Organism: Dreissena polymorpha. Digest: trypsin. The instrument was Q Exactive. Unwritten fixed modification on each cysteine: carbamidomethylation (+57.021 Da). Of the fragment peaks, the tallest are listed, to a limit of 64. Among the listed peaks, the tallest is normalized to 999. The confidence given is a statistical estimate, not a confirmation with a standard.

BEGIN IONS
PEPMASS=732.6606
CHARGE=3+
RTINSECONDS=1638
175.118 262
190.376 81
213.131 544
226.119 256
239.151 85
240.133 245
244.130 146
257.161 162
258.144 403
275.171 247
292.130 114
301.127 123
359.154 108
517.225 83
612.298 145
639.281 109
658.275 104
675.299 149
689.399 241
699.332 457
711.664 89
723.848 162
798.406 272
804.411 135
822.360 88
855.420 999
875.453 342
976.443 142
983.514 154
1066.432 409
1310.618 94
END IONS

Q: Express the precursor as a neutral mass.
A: 2194.960 Da, i.e. (m/z − 1.00728) × 3.

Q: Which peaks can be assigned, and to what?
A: 226.119 [b2-H2O], 244.130 [b2], 257.161 [y2-H2O], 258.144 [y2-NH3], 275.171 [y2], 292.130 [int YQ], 359.154 [b3], 517.225 [b5], 612.298 [y5], 658.275 [b7-NH3], 675.299 [b7], 699.332 [y6], 798.406 [y7], 822.360 [b8], 855.420 [y8], 983.514 [y9], 1066.432 [b10], 1310.618 [y12-CH4SO]

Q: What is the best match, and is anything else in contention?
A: KDDSAGTFEDM[+15.9949]KGVSSSYQK
Reliability: high